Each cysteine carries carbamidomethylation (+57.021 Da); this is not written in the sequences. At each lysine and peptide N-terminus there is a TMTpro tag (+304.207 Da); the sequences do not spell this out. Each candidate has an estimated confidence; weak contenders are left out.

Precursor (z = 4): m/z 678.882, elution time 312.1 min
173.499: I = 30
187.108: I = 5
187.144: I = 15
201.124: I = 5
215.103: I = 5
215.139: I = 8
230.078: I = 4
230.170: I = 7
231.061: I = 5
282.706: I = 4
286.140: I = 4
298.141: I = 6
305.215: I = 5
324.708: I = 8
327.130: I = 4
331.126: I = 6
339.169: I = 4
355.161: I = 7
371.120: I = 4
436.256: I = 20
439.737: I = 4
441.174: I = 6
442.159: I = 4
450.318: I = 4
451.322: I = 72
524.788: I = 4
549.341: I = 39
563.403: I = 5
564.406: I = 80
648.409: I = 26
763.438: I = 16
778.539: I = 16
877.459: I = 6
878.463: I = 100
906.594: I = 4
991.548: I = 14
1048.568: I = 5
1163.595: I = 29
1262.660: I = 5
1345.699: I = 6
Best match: MLVDDIGDVTITNDGATILK - 0.99
PTMs: only the fixed ones
Theoretical neutral mass: 2711.4912 Da
Share of listed intensity explained: 83%
From protein: T-complex protein 1 subunit alpha (Tcp1, P11983)
Species: Mus musculus
Neutral mass: 2711.499 Da
Order taken from the database: T10-D14, G15-A16, T17-I18
Interpreted peaks: 187.108 internal VD-CO | 187.144 internal TI-CO | 201.124 internal VT | 215.103 internal VD | 215.139 internal TI | 230.078 internal ND | 231.061 internal DD | 282.706 y2++ | 286.140 internal DIG | 305.215 intact tag | 331.126 internal TND | 436.256 b1 | 451.322 y1 | 549.341 b2 | 564.406 y2 | 648.409 b3 | 763.438 b4 | 778.539 y4 | 878.463 b5 | 906.594 y6 | 991.548 b6 | 1048.568 b7 | 1163.595 b8 | 1262.660 b9 | 1345.699 b10-H2O

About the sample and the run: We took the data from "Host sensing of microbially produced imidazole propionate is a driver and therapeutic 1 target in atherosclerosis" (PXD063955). Sample: Mus musculus. Digestion was done with trypsin. Spectra were acquired by HCD fragmentation; the instrument was Orbitrap Fusion.